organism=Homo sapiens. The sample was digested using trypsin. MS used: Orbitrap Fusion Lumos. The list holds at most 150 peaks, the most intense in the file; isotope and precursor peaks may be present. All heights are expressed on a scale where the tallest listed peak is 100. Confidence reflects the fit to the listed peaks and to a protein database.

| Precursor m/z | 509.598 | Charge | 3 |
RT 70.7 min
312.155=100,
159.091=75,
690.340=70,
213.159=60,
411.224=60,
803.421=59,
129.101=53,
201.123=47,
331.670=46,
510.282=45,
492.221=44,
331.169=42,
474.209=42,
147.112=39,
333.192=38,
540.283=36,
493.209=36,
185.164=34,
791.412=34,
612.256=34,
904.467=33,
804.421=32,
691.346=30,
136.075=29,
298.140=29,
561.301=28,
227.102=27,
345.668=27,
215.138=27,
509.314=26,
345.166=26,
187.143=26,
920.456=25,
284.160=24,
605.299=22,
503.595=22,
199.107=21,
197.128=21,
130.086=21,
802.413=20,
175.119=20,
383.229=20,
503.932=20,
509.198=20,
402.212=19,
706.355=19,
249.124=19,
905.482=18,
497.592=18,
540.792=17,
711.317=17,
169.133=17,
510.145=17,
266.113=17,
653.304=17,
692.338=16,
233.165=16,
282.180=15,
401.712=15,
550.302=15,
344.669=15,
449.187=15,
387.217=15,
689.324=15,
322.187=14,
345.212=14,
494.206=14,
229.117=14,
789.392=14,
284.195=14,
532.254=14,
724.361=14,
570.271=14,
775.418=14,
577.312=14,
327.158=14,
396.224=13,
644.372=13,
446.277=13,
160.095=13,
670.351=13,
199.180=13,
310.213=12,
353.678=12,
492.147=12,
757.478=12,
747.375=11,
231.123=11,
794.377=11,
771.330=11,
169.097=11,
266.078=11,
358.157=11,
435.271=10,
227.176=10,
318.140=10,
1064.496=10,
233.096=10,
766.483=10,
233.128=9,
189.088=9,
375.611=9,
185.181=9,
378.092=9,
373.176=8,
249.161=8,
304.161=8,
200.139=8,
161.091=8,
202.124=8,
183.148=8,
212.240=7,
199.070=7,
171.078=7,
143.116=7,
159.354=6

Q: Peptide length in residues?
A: Residues: 12.

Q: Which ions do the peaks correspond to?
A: y1 +K (147.112), y2 +W (333.192), y3 +L (446.277), y4 +D (561.301), y5 +E (690.340), y6 +I (803.421), y6++ (402.212), y7 +T (904.467), b3 +EDK (373.176), b5++ +HI (312.155), b6 +T (724.361), y1-H2O (129.101), y1-NH3 (130.086), b4-H2O (492.221), b4-NH3 (493.209), b5-H2O (605.299), b6-H2O (706.355), b6-H2O++ (353.678), b9-NH3 (1064.496), b9-H2O++ (532.254), p-H2O+++ (503.595), internal IED (358.157), immonium W (159.091), immonium W 13C (160.095), p-H2O+++ 13C (503.932), y5 13C (691.346), y6 13C (804.421)

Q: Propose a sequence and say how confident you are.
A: EDKHITIEDLWK (99%)

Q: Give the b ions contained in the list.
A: b3, b5 and b6.

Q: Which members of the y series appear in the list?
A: y1, y2, y3, y4, y5, y6 and y7.

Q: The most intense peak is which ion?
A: m/z: 312.155 | Ion: b5++ | Description: the first 5 residues (EDKHI), charge 2+